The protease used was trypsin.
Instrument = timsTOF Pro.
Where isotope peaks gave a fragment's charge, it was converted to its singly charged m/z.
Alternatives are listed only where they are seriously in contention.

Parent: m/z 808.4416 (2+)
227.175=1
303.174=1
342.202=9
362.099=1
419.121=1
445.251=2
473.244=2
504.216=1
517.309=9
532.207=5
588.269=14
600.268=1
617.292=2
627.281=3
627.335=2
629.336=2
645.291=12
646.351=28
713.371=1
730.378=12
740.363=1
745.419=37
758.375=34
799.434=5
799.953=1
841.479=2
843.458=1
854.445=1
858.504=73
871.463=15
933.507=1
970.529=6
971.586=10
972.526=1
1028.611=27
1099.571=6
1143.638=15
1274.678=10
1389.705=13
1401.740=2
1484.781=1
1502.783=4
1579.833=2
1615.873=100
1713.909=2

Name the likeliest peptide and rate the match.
{"LLDMDGIIVEK(+86.04)QR": 0.90}

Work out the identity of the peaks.
ion	m/z
b(2)	227.175
y(2)	303.174
b(3)	342.202
int DMD	362.099
int DMDG	419.121
a(4)	445.251
b(4)	473.244
y(3)	517.309
b(5)	588.269
a(6)	617.292
b(6)-18	627.281
b(6)	645.291
y(4)	646.351
a(7)	730.378
b(7)-18	740.363
y(5)	745.419
b(7)	758.375
prec-18^2	799.434
y(6)-17	841.479
y(6)	858.504
b(8)	871.463
b(9)	970.529
y(7)	971.586
y(8)	1028.611
b(10)	1099.571
y(9)	1143.638
y(10)	1274.678
y(11)	1389.705
y(12)-18	1484.781
y(12)	1502.783
prec	1615.873